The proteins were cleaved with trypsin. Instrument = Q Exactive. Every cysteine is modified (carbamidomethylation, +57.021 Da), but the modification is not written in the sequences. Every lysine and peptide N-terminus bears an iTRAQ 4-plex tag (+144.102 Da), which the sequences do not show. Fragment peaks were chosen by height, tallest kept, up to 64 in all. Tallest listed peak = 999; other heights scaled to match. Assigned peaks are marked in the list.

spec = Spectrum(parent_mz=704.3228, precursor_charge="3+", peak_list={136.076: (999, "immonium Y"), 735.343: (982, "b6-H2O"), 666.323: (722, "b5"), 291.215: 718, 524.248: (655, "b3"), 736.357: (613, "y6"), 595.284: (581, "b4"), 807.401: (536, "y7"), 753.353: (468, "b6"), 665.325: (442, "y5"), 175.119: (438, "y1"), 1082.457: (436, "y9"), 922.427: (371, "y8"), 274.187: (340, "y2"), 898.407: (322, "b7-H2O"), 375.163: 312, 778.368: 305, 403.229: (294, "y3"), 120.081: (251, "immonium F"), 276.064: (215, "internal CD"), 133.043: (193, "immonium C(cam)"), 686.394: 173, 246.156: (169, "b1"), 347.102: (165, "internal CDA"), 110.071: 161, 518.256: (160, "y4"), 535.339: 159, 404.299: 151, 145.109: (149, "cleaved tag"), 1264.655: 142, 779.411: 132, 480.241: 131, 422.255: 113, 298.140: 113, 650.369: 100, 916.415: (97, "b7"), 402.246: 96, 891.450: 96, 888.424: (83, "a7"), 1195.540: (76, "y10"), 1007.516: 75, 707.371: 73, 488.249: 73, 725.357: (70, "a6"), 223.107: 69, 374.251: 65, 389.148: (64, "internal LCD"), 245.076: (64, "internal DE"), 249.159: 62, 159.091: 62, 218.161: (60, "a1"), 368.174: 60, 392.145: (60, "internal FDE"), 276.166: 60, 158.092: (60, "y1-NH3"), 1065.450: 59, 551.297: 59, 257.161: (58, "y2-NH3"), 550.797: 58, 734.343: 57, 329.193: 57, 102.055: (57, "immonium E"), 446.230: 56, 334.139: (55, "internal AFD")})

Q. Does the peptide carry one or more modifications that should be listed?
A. No, there is none to report.

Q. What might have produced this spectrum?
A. TYDAASYLCDAAFDEVR
Confidence in the match: 0.99